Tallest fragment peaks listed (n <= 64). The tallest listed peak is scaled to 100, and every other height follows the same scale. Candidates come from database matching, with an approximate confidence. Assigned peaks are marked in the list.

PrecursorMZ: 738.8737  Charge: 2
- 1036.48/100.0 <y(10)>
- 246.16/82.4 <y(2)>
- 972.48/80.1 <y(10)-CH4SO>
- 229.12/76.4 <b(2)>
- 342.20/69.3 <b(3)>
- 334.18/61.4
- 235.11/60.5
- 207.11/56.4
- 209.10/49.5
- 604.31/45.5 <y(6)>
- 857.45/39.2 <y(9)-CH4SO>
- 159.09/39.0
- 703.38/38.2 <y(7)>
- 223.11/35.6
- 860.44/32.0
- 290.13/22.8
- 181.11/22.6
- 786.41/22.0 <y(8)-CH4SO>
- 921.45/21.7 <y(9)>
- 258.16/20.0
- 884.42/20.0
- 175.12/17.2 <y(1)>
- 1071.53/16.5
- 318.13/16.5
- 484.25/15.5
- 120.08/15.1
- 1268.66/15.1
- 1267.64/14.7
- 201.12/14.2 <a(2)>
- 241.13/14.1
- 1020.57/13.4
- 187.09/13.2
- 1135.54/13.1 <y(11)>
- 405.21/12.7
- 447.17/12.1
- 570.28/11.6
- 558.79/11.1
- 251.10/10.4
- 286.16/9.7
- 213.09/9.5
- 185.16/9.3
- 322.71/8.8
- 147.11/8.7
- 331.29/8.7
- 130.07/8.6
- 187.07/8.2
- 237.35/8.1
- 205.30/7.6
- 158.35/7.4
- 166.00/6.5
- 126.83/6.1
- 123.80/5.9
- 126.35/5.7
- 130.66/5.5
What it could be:
1) LDLVDAM[Oxidation]VTAADAR: 99%
Mods: oxidation on M7; Elemental formula: C61H105N17O23S; Mass error: +2.6 ppm; Bonds covered: 8 of 13; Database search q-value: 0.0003; From protein: Dihydroxy-acid dehydratase (ilvD, A0A2K8U7H3); Position in protein: 163-176; Precursor neutral mass: 1475.733 Da

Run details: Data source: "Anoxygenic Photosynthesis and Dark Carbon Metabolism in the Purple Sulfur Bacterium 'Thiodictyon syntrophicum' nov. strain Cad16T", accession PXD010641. The sample derives from Candidatus Thiodictyon syntrophicum str. Cad16. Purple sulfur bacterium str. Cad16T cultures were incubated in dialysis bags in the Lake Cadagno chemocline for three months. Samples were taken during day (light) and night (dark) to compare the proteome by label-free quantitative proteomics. Sample details: strain: Cad16T; genome: GCA_002813775.1; material: cells from in situ dialysis bag culture; medium: autotrophic Pfennig's medium II; setting: Lake Cadagno chemocline, in situ. Protein digestion was performed with trypsin. Precursors were fragmented using HCD; instrument: Q Exactive.